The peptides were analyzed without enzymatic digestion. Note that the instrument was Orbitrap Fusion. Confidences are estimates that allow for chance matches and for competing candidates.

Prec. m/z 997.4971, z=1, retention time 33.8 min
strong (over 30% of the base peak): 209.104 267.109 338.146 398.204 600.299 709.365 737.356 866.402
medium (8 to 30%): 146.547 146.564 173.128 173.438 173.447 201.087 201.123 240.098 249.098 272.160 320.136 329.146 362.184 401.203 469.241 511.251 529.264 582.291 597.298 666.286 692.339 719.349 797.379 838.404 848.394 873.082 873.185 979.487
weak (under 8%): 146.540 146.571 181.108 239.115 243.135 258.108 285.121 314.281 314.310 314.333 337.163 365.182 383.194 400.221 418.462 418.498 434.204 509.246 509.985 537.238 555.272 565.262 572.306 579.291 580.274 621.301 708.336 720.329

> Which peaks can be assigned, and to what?
398.204: y3 | 469.241: y4 | 597.298: y5 | 797.379: y7 | 201.123: b2 | 272.160: b3 | 401.203: b4 | 529.264: b5 | 600.299: b6 | 737.356: b7 | 866.402: b8 | 243.135: y2-18 | 579.291: y5-18 | 580.274: y5-17 | 708.336: y6-18 | 383.194: b4-18 | 511.251: b5-18 | 582.291: b6-18 | 719.349: b7-18 | 720.329: b7-17 | 848.394: b8-18 | 173.128: a2 | 572.306: a6 | 709.365: a7 | 838.404: a8 | 979.487: p-18 | 181.108: int. AH-28 | 201.087: int. AE | 209.104: int. AH | 239.115: int. HE-28 | 240.098: int. EQ-18 | 249.098: int. HE-18 | 258.108: int. EQ | 267.109: int. HE | 320.136: int. AHE-18 | 329.146: int. AEQ | 337.163: int. QAH | 338.146: int. AHE

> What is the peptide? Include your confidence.
1. SIAEQAHEL (prob. 99%)

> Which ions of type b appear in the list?
b2, b3, b4, b5, b6, b7 and b8.

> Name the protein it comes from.
Protein phosphatase PTC7 homolog (PPTC7, Q8NI37), residues 255 to 263.

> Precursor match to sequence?
Calculated m/z 997.4949 implies an error of +2.2 ppm.

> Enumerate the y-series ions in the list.
y3, y4, y5 and y7.